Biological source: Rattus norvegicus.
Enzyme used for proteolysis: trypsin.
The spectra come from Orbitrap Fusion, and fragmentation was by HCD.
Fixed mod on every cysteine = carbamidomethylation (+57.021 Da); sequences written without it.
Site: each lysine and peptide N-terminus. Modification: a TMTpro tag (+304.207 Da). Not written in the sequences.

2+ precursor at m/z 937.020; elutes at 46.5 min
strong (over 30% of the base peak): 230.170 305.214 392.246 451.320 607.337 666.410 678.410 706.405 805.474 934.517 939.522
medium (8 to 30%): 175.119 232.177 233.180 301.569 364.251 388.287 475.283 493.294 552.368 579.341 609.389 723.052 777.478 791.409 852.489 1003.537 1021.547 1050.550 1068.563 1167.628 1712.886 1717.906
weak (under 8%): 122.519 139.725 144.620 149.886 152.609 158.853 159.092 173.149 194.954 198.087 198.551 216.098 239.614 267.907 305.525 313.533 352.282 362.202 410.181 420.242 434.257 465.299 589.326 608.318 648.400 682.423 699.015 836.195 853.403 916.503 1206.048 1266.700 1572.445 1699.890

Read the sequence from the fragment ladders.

From precursor m/z 937.020 and charge 2+, the neutral mass comes to 1872.025 Da.

The y-ion series, read from the C-terminus, with a start of 19.018 (water plus a proton):
y1 451.320: +432.302 = K(+304.21)
y2 552.368: +101.048 = T
y3 609.389: +57.021 = G
y4 666.410: +57.021 = G
y5 852.489: +186.079 = W
y6 939.522: +87.033 = S
y7 1068.563: +129.041 = E
y8 1167.628: +99.065 = V
y9 1266.700: +99.072 = V
Last y ion to whole peptide (MH+): 606.33 = an unread stretch

b ladder, read from the N-terminal end, beginning with a proton (1.007):
b1 392.246: +391.239 = S with the terminal +304.21
b2 493.294: +101.048 = T
b3 607.337: +114.043 = N
b4 706.405: +99.068 = V
b5 805.474: +99.069 = V
b6 934.517: +129.043 = E
b7 1021.547: +87.030 = S

Answer: the peptide is STNVVESWGGTK, with calculated mass 1872.024 Da.

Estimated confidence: very strong
Labelled peaks: 451.320 = y1+ +K; 552.368 = y2+ +T; 609.389 = y3+ +G; 666.410 = y4+ +G; 852.489 = y5+ +W; 939.522 = y6+ +S; 1068.563 = y7+ +E; 1167.628 = y8+ +V; 1266.700 = y9+ +V; 392.246 = b1+ +S; 493.294 = b2+ +T; 607.337 = b3+ +N; 706.405 = b4+ +V; 805.474 = b5+ +V; 934.517 = b6+ +E; 1021.547 = b7+ +S; 648.400 = y4-H2O+; 1050.550 = y7-H2O+; 475.283 = b2-H2O+; 589.326 = b3-H2O+; 916.503 = b6-H2O+; 1003.537 = b7-H2O+; 364.251 = a1+; 465.299 = a2+; 579.341 = a3+; 678.410 = a4+; 777.478 = a5+; 198.087 = internal TN-H2O; 216.098 = internal TN; 159.092 = imm(W); 305.214 = tag ion